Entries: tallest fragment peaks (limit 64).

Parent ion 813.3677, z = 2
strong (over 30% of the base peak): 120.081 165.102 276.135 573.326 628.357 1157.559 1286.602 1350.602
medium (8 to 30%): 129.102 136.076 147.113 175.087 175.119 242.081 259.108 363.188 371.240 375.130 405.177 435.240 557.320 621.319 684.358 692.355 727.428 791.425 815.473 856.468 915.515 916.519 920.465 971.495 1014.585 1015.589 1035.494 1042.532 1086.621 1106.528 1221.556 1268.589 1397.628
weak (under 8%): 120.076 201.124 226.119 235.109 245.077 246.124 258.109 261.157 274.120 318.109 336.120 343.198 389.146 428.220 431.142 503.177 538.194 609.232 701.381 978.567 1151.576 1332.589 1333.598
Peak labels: 175.119 is y1 +R | 435.240 is y3 +LM[+15.9949] | 621.319 is y4 +W | 692.355 is y5 +A | 791.425 is y6 +V | 920.465 is y7 +E | 1035.494 is y8 +D | 1106.528 is y9 +A | 1221.556 is y10 +D | 1350.602 is y11 +E | 276.135 is b2 +FQ | 405.177 is b3 +E | 371.240 is y3-64 | 557.320 is y4-64 | 628.357 is y5-64 | 727.428 is y6-64 | 856.468 is y7-64 | 971.495 is y8-64 | 1042.532 is y9-64 | 1157.559 is y10-64 | 1286.602 is y11-64 | 1332.589 is y11-18 | 259.108 is b2-17 | 503.177 is b4-17 | 431.142 is EDAD internal | 120.081 is immonium F | 1333.598 is y11-18 13C
ID: FQEDADEVAWLM[+15.9949]R, very strong, 99%
Mods: oxidation on M12
Error: +1.0 ppm
Intensity explained: 61%
Residues the ladder does not order: F1-Q2, L11-M12

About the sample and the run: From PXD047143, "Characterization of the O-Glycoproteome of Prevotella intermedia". Sample origin: Prevotella intermedia ATCC 25611 = DSM 20706. Sample details: strain: ATCC 25611. Proteins were subjected to digestion with trypsin. Recorded on Orbitrap Fusion Lumos.